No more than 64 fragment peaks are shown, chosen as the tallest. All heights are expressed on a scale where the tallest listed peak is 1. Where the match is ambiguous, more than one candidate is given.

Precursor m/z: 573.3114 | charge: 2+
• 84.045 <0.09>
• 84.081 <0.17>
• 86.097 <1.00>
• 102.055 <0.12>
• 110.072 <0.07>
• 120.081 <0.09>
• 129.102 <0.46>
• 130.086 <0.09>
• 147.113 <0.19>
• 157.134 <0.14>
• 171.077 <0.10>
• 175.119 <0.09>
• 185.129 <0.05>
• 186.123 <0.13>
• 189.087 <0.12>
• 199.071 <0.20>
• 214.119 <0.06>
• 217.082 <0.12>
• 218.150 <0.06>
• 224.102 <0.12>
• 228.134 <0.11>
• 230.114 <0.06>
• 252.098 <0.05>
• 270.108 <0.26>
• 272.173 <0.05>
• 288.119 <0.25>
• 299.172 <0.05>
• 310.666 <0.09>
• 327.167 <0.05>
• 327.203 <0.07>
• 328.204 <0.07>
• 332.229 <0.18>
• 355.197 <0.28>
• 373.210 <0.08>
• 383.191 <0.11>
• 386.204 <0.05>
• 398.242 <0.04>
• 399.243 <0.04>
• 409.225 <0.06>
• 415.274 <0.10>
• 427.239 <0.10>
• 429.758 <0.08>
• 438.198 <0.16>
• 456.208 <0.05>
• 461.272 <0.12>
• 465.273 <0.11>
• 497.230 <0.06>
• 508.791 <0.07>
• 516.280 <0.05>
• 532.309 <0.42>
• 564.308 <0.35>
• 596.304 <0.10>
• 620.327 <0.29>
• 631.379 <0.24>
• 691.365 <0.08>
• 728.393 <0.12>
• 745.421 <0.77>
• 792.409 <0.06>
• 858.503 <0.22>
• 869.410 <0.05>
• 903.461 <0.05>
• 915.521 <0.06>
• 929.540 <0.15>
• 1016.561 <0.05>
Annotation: 147.113 = y1 +K, 332.229 = y3 +GK, 461.272 = y4 +E, 532.309 = y5 +A, 631.379 = y6 +V, 745.421 = y7 +N, 373.210 = y7(2+), 858.503 = y8 +I, 429.758 = y8(2+), 929.540 = y9 +A, 465.273 = y9(2+), 508.791 = y10(2+) +S, 217.082 = b2 +ES, 288.119 = b3 +A, 129.102 = y1-H2O, 130.086 = y1-NH3, 728.393 = y7-NH3, 199.071 = b2-H2O, 270.108 = b3-H2O, 383.191 = b4-H2O, 497.230 = b5-H2O, 596.304 = b6-H2O, 102.055 = a1, 189.087 = a2, 564.308 = p-H2O(2+), 157.134 = int. AI-CO, 185.129 = int. AI, 186.123 = int. GK, 214.119 = int. NV, 228.134 = int. IN, 299.172 = int. AIN, 327.203 = int. INV, 386.204 = int. SAIN, 398.242 = int. AINV, 84.045 = imm(E-H2O), 84.081 = imm(K-NH3), 86.097 = imm(L/I)
ID: ESAINVAEGKK, 0.99
Formula: C48H84N14O18
Precursor mass error: -0.5 ppm
Intensity explained: 74%

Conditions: Species listed for the study: Homo sapiens and Mus musculus. Proteins were digested with trypsin. Recorded on Q Exactive.